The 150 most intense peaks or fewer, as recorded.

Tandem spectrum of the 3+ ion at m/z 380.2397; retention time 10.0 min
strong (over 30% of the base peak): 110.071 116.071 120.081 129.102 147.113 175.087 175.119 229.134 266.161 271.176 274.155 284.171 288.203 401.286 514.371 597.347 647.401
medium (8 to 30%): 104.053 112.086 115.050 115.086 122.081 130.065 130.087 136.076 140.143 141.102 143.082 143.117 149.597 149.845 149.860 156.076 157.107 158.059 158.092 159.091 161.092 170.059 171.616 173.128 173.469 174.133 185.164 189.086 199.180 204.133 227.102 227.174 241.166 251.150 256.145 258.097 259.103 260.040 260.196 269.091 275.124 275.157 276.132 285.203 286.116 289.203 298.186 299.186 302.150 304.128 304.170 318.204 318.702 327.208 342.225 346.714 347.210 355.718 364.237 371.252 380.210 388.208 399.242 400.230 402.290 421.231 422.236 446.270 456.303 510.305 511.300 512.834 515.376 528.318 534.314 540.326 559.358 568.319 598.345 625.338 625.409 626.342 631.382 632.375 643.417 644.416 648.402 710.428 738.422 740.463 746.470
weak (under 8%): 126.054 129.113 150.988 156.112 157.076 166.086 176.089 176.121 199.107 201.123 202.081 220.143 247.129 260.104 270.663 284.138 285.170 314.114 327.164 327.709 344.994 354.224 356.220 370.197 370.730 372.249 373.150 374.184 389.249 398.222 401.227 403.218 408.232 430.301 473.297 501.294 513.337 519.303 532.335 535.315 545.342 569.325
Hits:
#1 RK[GG]PELILR (0.90)
#2 RK[GG]PEIILR (0.10)
Mods: a diglycine remnant of ubiquitin on K2; Monoisotopic mass: 1137.6982 Da; Mass error: -0.8 ppm; Bonds covered: 6 of 7; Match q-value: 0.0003; Measured neutral mass: 1137.697 Da
Ions assigned for the leading candidate:
mz,ion
112.086,imm(R-17)
129.113,a1
157.107,y1-18
158.092,y1-17
175.119,y1
176.121,y1 13C
271.176,y2-17
288.203,y2
289.203,y2 13C
304.170,b4-18^2+
356.220,int(ELI)
370.730,y6^2+
371.252,a2
399.242,b2
401.286,y3
402.290,y3 13C
514.371,y4
515.376,y4 13C
597.347,a4
598.345,a4 13C
625.338,b4
625.409,y5-18
626.342,b4 13C
643.417,y5
644.416,y5 13C
710.428,a5
738.422,b5
740.463,y6

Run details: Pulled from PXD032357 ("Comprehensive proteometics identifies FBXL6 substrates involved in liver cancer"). The biological material was derived from Mus musculus. The sample: material: liver tissue; health: normal tissue. The sample was digested using trypsin. These are HCD spectra acquired on Orbitrap Fusion.